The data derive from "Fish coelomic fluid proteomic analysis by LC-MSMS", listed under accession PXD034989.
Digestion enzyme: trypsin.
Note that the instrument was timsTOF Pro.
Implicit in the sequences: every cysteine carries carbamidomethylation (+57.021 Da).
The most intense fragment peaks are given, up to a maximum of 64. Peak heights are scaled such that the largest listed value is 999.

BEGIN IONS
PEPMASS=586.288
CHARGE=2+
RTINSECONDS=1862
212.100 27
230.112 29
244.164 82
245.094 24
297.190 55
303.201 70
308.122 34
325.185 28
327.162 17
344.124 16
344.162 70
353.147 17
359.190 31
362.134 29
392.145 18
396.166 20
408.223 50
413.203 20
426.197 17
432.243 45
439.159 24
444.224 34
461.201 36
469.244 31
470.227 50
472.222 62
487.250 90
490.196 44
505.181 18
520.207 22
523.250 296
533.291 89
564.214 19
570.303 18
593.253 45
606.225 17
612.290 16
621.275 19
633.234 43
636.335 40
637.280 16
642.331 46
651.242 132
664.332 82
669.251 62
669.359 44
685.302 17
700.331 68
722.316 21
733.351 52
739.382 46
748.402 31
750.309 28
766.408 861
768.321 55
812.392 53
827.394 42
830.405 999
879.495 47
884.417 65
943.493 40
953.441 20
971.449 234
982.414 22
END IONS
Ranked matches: {"TVSGYMTEVGK": 0.90}
Mods: none | Elemental formula: C50H82N12O18S | Explained intensity: 15% | Bonds covered: 7 of 10 | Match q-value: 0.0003 | Observed mass: 1170.561 Da
Fragment assignments: y9 (971.449) | y5 (533.291) | y6 (664.332) | y3 (303.201) | y8 (884.417) | y4 (432.243) | y7 (827.394) | b7-H2O (722.316) | y9-H2O (953.441) | b6-H2O (621.275) | b4-H2O (327.162)
Probably mixed in: GATLPM(+15.99)VQDPK (2+), giving b3 (230.112) | y2 (244.164) | y3 (359.190) | y4 (487.250) | y6 (733.351) | y7 (830.405) | y8 (943.493)